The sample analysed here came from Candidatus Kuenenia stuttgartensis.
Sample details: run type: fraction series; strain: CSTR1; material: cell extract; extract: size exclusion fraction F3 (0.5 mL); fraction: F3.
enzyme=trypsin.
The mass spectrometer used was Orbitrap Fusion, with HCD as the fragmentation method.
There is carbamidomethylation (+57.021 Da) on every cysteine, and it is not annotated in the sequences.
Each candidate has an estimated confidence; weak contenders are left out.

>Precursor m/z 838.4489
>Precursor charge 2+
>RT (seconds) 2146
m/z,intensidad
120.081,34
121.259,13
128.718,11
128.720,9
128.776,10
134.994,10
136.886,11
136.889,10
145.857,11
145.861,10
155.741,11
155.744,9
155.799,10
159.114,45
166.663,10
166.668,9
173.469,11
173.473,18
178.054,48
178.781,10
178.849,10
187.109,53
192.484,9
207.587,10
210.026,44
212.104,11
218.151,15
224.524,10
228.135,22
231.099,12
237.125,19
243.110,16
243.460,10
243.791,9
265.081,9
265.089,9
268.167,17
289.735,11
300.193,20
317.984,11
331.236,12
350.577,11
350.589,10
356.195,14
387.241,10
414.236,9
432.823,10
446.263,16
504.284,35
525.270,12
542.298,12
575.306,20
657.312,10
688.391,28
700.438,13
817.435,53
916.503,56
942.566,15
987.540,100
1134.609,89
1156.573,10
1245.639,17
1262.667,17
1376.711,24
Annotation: 987.540 y9+, 1134.609 y10+, 916.503 y8+, 187.109 b2+, 817.435 y7+, 159.114 a2+, 120.081 imm F, 688.391 y6+, 1376.711 y12+, 228.135 internal LN, 300.193 b3+, 575.306 y5+, 1245.639 y11-NH3+, 1262.667 y11+, 446.263 y4+, 243.110 internal NQ, 218.151 y2+, 356.195 internal LNQ, 331.236 y3+, 542.298 b5+, 525.270 b5-NH3+, 414.236 b4+
Leading candidate: SVLNQFAVELEDIAK - 99%
Molecular formula: C75H122N18O25
Precursor mass error: +0.2 ppm
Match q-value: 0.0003
Peptide ends: one end was not made by the enzyme
Stretches of unproven order: S1-V2, A14-K15